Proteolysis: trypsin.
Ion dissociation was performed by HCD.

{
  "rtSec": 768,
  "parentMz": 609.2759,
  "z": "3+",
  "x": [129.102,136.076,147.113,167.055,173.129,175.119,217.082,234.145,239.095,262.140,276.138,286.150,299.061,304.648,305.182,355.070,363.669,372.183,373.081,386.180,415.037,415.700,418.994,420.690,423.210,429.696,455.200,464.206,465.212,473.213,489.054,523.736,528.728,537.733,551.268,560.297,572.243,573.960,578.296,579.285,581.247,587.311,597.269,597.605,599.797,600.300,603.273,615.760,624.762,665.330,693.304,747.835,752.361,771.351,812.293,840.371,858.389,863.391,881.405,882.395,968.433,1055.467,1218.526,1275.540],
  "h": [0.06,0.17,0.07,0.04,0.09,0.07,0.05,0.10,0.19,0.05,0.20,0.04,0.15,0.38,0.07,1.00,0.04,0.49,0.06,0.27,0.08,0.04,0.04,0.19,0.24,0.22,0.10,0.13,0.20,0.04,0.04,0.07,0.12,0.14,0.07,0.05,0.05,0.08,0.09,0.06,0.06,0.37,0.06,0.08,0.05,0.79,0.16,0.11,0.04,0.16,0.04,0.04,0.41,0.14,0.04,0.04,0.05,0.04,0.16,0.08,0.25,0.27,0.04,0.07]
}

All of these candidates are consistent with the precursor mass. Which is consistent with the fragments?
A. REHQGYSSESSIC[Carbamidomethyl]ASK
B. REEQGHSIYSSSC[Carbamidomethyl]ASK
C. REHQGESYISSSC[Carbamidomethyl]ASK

The peptide is REHQGYSSESSIC[Carbamidomethyl]ASK (A). Count of matched b and y ions: 25 for A, 6 for B and 12 for C.

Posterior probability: 99%
Fragment annotation:
* 129.102 = y1-H2O
* 136.076 = imm(Y)
* 147.113 = y1
* 217.082 = int(SE)
* 234.145 = y2
* 276.138 = b4(2+)
* 286.150 = b2
* 304.648 = b5(2+)
* 305.182 = y3
* 386.180 = b6(2+)
* 420.690 = b7-H2O(2+)
* 423.210 = b3
* 429.696 = b7(2+)
* 464.206 = b8-H2O(2+)
* 465.212 = y4
* 473.213 = b8(2+)
* 528.728 = b9-H2O(2+)
* 537.733 = b9(2+)
* 551.268 = b4
* 572.243 = b10-H2O(2+)
* 578.296 = y5
* 581.247 = b10(2+)
* 603.273 = precursor-H2O(3+)
* 615.760 = b11-H2O(2+)
* 624.762 = b11(2+)
* 665.330 = y6
* 693.304 = y13-H2O(2+)
* 752.361 = y7
* 771.351 = b6
* 858.389 = b7
* 863.391 = y8-H2O
* 881.405 = y8
* 968.433 = y9
* 1055.467 = y10
* 1218.526 = y11
* 1275.540 = y12